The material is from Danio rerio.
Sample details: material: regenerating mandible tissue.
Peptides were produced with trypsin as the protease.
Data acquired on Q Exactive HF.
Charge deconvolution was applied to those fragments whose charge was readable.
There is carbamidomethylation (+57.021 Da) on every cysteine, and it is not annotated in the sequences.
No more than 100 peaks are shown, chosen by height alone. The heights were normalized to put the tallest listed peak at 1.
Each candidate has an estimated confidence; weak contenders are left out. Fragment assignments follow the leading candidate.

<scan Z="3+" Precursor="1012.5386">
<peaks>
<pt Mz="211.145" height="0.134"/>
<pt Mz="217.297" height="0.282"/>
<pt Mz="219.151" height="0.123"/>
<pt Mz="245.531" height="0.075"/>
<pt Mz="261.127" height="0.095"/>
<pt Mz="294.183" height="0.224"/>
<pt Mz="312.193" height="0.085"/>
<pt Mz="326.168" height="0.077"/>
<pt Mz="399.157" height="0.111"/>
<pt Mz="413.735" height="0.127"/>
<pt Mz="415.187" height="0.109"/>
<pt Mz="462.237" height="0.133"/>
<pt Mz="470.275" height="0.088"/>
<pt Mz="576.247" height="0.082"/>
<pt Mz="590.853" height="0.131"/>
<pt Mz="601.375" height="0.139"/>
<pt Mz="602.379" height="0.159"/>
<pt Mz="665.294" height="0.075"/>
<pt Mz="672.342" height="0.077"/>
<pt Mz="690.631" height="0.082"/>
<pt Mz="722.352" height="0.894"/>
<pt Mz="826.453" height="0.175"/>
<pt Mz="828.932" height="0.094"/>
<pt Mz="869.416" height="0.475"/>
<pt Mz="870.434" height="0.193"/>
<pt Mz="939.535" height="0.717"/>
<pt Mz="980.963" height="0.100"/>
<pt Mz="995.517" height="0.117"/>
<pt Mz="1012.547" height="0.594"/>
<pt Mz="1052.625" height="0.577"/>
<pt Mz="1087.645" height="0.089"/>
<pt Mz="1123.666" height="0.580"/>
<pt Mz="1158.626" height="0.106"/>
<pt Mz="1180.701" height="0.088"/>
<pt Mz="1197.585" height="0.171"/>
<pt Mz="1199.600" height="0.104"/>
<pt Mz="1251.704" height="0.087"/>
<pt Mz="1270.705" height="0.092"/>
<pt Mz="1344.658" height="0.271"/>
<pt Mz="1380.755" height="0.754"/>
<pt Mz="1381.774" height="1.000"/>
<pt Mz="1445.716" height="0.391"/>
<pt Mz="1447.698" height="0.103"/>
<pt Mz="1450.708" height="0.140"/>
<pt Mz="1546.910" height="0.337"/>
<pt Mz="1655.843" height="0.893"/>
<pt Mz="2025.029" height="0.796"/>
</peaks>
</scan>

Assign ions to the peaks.
y3 +WEK (462.237) | y5 +PY (722.352) | y6 +F (869.416) | y9 +TNI (1197.585) | y10 +F (1344.658) | y11 +T (1445.716) | y13 +PL (1655.843) | b7 (826.453) | b7++ (413.735) | b8 +I (939.535) | b8++ (470.275) | b9 +L (1052.625) | b10 +A (1123.666) | b11 +G (1180.701) | b11++ (590.853) | b12 +A (1251.704) | b13 +E (1380.755) | internal PL (211.145) | internal PLT-H2O (294.183) | internal PLT (312.193) | internal PYWE (576.247)

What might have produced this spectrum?
RPPQAYLILAGAEPLTFTNIFPYWEK - 0.99

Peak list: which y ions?
y3, y5, y6, y9, y10, y11 and y13.

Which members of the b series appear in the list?
b7, b8, b9, b10, b11, b12 and b13.

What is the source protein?
Supervillin isoform X1 (svild, A0AC58GXG4), residues 1348 to 1373.

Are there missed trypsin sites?
No.